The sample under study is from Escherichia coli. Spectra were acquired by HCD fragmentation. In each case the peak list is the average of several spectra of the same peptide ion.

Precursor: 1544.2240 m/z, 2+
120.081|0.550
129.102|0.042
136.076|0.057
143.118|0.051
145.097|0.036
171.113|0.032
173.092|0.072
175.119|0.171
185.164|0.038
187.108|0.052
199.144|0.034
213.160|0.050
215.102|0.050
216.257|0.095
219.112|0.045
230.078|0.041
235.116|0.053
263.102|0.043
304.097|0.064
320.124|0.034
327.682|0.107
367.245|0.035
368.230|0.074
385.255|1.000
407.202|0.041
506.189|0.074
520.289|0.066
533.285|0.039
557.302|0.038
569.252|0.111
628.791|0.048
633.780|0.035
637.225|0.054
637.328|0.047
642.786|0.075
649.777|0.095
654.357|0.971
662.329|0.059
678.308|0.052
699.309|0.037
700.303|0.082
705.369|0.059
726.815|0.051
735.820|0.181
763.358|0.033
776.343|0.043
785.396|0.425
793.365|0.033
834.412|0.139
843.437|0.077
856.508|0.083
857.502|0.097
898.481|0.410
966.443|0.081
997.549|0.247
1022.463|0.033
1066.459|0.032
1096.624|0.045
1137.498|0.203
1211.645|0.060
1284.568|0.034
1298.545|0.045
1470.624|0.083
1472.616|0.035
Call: DKMMATPHINAEM(+15.99)GDFADVVLMPGDPLR (55%) / DKMM(+15.99)ATPHINAEMGDFADVVLMPGDPLR (20%) / DKM(+15.99)MATPHINAEMGDFADVVLMPGDPLR (10%)
The doubt is over which residue is modified.
Fragment ions, taking the likeliest candidate: 175.119: y1, 385.255: y3, 557.302: y5, 654.357: y6, 785.396: y7, 898.481: y8, 997.549: y9, 1096.624: y10, 1211.645: y11, 367.245: y3-H2O, 368.230: y3-NH3, 637.328: y6-NH3, 966.443: y18-NH3++, 145.097: int(AT-CO), 173.092: int(AT), 185.164: int(VL-CO), 187.108: int(DV-CO), 199.144: int(VV), 213.160: int(VL), 215.102: int(DV), 219.112: int(FA), 235.116: int(PH), 263.102: int(DF), 320.124: int(GDF), 407.202: int(ATPH), 533.285: int(PHINA), 662.329: int(PHINAE), 120.081: Imm-F